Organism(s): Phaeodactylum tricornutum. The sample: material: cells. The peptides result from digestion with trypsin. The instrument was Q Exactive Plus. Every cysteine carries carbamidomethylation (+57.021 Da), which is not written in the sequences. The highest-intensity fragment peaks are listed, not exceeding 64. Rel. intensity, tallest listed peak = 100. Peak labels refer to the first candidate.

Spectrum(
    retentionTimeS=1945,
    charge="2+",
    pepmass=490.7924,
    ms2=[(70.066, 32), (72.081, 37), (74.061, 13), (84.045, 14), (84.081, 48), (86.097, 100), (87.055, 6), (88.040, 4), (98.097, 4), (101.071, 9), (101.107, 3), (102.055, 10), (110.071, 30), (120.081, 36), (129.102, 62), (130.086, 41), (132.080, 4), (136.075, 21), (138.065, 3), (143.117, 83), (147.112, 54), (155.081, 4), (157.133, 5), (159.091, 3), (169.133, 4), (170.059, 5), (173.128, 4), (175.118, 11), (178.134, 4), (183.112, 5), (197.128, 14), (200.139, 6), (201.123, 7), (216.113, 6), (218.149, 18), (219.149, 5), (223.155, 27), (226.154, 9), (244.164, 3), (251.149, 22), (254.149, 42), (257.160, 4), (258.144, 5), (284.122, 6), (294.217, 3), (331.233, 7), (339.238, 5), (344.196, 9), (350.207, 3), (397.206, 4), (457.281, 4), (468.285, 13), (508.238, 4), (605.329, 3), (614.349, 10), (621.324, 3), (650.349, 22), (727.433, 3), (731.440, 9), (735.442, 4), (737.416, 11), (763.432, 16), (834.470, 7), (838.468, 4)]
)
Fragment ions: none
Best hit: unknown